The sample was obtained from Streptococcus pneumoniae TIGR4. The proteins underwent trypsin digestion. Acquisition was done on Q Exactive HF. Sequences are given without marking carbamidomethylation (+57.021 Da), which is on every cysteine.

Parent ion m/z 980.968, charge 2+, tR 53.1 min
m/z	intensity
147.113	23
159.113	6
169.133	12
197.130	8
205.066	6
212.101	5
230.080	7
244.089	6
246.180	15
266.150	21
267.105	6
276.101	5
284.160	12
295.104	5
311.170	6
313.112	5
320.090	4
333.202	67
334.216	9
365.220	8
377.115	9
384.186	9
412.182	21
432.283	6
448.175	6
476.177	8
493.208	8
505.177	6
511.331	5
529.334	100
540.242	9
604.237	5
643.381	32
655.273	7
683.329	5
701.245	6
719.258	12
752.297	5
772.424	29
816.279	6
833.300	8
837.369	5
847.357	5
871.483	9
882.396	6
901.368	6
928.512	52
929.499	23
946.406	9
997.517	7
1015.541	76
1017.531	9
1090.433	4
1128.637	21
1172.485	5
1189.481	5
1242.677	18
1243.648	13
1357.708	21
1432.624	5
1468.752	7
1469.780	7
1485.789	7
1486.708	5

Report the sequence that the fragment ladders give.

Precursor m/z 980.968, charge 2+, neutral mass 1959.921 Da.

From the C-terminus, the y series, with water plus one proton (19.018) as its origin:
y1 147.113: +128.095 = K
y2 246.180: +99.067 = V
y4 432.283: +186.103 = maybe S + V; order not shown
y5 529.334: +97.051 = P
y6 643.381: +114.047 = N
y7 772.424: +129.043 = E
y8 871.483: +99.059 = V
y9 928.512: +57.029 = G
y10 1015.541: +87.029 = S
y11 1128.637: +113.096 = L/I
y12 1242.677: +114.040 = N
y13 1357.708: +115.031 = D
The last y ion falls 603.22 short of MH+, which corresponds to a gap of unknown composition

b series from the N-terminal end, starting value H+ (1.007):
b 476.177: +475.170 = a gap of unknown composition
b 604.237: +128.060 = Q
b 719.258: +115.021 = D
b 833.300: +114.042 = N
b 1090.433: +257.133 = maybe A + W, or E + K, or R + T; order not shown

From these steps alone: [475.170]QDNLSGVENP[186.103]VK. Leu and Ile weigh the same, so both are written L.

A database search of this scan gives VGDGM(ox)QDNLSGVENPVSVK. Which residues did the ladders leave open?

VGDGM(ox) weighs 475.174, for the gap of 475.170.
VS weighs 186.100, for the gap of 186.103.
Calculated mass 1959.921 Da; observed 1959.921 Da.

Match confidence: high, 99%
Fragment ions: 529.334 is y(5)+ | 1015.541 is y(10)+ | 928.512 is y(9)+ | 643.381 is y(6)+ | 772.424 is y(7)+ | 147.113 is y(1)+ | 1357.708 is y(13)+ | 412.182 is b(5)-CH4SO+ | 266.150 is int(PVS-H2O) | 1128.637 is y(11)+ | 1242.677 is y(12)+ | 246.180 is y(2)+ | 719.258 is b(7)+ | 169.133 is int(PV-CO) | 284.160 is int(PVS) | 946.406 is b(9)+ | 377.115 is int(GDGM(ox)) | 540.242 is b(6)-CH4SO+ | 871.483 is y(8)+ | 833.300 is b(8)+ | 197.130 is int(PV) | 476.177 is b(5)+ | 1468.752 is y(14)-NH3+ | 997.517 is y(10)-H2O+ | 701.245 is b(7)-H2O+ | 816.279 is b(8)-NH3+ | 432.283 is y(4)+ | 311.170 is int(NPV) | 882.396 is b(9)-CH4SO+ | 511.331 is y(5)-H2O+ | 604.237 is b(6)+ | 1172.485 is b(12)-NH3+ | 212.101 is int(NP) | 1432.624 is b(14)+ | 276.101 is int(M(ox)Q) | 1090.433 is b(11)+ | 320.090 is int(DGM(ox))